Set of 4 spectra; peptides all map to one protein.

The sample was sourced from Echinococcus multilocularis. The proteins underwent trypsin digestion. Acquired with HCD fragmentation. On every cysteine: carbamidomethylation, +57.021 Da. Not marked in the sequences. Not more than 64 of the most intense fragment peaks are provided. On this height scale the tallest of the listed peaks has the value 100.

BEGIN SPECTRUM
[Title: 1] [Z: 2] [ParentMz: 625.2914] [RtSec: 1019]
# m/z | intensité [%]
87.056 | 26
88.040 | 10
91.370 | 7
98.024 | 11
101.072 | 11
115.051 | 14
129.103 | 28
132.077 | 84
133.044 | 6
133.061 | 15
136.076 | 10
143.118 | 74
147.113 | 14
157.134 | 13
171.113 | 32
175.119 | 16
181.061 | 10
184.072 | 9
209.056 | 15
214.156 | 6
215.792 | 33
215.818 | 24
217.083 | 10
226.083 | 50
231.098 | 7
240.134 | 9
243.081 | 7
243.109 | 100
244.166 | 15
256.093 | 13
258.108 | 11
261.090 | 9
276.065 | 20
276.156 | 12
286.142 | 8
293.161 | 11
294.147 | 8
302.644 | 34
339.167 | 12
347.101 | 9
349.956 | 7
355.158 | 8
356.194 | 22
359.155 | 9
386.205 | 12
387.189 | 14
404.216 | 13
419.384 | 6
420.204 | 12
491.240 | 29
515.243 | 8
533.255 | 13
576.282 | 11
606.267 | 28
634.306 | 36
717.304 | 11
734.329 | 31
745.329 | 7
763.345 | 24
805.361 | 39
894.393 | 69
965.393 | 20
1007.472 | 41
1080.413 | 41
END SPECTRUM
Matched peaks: 147.113 y1+ +K, 276.156 y2+ +E, 404.216 y3+ +Q, 533.255 y4+ +E, 634.306 y5+ +T, 763.345 y6+ +E, 894.393 y7+ +M, 1007.472 y8+ +I, 243.109 b2+ +NQ, 356.194 b3+ +I, 129.103 y1-H2O+, 386.205 y3-H2O+, 387.189 y3-NH3+, 515.243 y4-H2O+, 745.329 y6-H2O+, 226.083 b2-NH3+, 339.167 b3-NH3+, 87.056 a1+, 359.155 int(TEQ), 101.072 imm(Q)
Proposed sequence: NQIMETEQEK (0.99)
Another precursor seems to contribute: AVDCAQDAMNR/2 at m/z 625.76, with 171.113 b2+, 175.119 y1+, 286.142 b3+, 420.204 y3+, 491.240 y4+, 606.267 y5+, 734.329 y6+, 805.361 y7+, 965.393 y8+

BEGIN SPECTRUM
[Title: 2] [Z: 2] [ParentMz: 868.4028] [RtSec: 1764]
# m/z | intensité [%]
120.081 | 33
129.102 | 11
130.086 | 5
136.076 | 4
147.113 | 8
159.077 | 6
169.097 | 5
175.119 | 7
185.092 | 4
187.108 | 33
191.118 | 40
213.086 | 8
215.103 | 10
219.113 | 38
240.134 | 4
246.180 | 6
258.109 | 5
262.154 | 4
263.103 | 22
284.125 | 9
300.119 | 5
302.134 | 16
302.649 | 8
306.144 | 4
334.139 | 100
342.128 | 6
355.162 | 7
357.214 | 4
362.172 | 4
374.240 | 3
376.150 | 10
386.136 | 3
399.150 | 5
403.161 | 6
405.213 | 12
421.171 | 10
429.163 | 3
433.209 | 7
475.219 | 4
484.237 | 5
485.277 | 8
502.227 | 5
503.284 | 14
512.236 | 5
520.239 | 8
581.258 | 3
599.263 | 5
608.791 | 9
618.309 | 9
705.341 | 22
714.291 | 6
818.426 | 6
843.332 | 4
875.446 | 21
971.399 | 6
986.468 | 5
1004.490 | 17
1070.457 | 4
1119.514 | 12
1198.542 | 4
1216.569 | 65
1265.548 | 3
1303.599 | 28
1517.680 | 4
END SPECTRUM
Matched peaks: 147.113 y1+ +K, 246.180 y2+ +V, 374.240 y3+ +Q, 503.284 y4+ +E, 618.309 y5+ +D, 705.341 y6+ +S, 818.426 y7+ +L, 875.446 y8+ +G, 1004.490 y9+ +E, 1119.514 y10+ +D, 1216.569 y11+ +P, 608.791 y11++, 1303.599 y12+ +S, 219.113 b2+ +AF, 334.139 b3+ +D, 433.209 b4+ +V, 520.239 b5+ +S, 129.102 y1-H2O+, 130.086 y1-NH3+, 357.214 y3-NH3+, 502.227 b5-H2O+, 191.118 a2+, 306.144 a3+, 405.213 a4+, 169.097 int(VS-H2O), 185.092 int(SP), 187.108 int(VS), 213.086 int(PD), 215.103 int(DV), 258.109 int(EQ), 263.103 int(FD), 284.125 int(DVS-H2O), 300.119 int(SPD), 302.134 int(DVS), 342.128 int(PDE), 362.172 int(FDV), 399.150 int(PDEG), 429.163 int(SPDE), 512.236 int(PDEGL), 599.263 int(PDEGLS), 120.081 imm(F)
Proposed sequence: AFDVSPDEGLSDEQVK (0.99)

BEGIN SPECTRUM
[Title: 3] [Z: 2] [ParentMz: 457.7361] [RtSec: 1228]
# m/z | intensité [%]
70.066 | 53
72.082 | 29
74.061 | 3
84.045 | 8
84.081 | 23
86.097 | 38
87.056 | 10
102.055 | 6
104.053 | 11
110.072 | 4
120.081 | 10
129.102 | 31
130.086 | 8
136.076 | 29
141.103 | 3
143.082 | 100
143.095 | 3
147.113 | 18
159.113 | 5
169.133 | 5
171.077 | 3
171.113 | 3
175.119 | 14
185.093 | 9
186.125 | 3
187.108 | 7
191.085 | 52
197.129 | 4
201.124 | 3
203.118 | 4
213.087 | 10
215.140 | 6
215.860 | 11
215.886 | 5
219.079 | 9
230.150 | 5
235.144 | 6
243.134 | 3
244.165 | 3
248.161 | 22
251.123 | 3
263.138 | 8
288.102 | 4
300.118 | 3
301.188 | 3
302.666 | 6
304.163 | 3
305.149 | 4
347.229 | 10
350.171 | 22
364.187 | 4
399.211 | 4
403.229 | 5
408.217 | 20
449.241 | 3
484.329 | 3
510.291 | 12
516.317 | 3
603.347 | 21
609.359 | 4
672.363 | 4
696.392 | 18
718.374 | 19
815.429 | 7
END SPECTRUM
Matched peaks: 147.113 y1+ +K, 248.161 y2+ +T, 347.229 y3+ +V, 510.291 y4+ +Y, 609.359 y5+ +V, 696.392 y6+ +S, 219.079 b2+ +SM, 129.102 y1-H2O+, 130.086 y1-NH3+, 230.150 y2-H2O+, 288.102 b3-H2O+, 191.085 a2+, 350.171 int(SVY), 364.187 int(YVT), 449.241 int(SVYV), 72.082 imm(V), 74.061 imm(T), 84.081 imm(K-NH3), 104.053 imm(M), 136.076 imm(Y)
Proposed sequence: SMSVYVTK (0.99)
Another precursor seems to contribute: VPDSLVER/2 at m/z 457.75, with 175.119 y1+, 197.129 b2+, 304.163 y2+, 403.229 y3+, 516.317 y4+, 603.347 y5+, 718.374 y6+, 815.429 y7+

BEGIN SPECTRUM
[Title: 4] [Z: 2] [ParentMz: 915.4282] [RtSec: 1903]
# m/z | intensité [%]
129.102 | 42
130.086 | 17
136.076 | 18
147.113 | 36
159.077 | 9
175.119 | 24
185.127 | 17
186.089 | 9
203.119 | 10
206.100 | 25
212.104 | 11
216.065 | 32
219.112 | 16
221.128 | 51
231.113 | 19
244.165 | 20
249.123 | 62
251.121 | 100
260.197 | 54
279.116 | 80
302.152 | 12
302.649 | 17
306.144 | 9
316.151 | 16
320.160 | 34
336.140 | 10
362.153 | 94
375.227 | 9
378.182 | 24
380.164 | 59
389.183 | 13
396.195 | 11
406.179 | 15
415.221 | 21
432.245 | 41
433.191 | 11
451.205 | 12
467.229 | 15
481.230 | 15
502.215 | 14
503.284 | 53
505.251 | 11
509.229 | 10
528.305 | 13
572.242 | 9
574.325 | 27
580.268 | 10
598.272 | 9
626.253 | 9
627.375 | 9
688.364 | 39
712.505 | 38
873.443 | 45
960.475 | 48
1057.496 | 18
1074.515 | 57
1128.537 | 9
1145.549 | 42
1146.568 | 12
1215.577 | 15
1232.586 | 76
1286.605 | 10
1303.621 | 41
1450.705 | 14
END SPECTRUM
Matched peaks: 147.113 y1+ +K, 260.197 y2+ +L, 375.227 y3+ +D, 432.245 y4+ +G, 503.284 y5+ +A, 574.325 y6+ +A, 688.364 y7+ +N, 873.443 y9+ +GQ, 960.475 y10+ +S, 1074.515 y11+ +N, 1145.549 y12+ +A, 1232.586 y13+ +S, 1303.621 y14+ +A, 1450.705 y15+ +F, 279.116 b2+ +MF, 380.164 b3+ +T, 598.272 b5+ +FA, 129.102 y1-H2O+, 130.086 y1-NH3+, 415.221 y4-NH3+, 1057.496 y11-NH3+, 1128.537 y12-NH3+, 1286.605 y14-NH3+, 362.153 b3-H2O+, 251.121 a2+, 159.077 int(AS), 186.089 int(AN), 219.112 int(FA), 221.128 int(FT-CO), 231.113 int(FT-H2O), 249.123 int(FT), 302.152 int(TFA-H2O), 306.144 int(FAS), 320.160 int(TFA), 467.229 int(FTFA)
Proposed sequence: MFTFASANSGQNAAGDLK (0.99)

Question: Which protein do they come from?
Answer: Calcium-transporting ATPase (EmuJ_000244800, A0A087W259).

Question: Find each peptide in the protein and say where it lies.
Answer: AFDVSPDEGLSDEQVK (13-28), NQIMETEQEK (235-244), MFTFASANSGQNAAGDLK (364-381), SMSVYVTK (500-507).

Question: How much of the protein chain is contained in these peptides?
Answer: 52 out of 1025 residues (5%).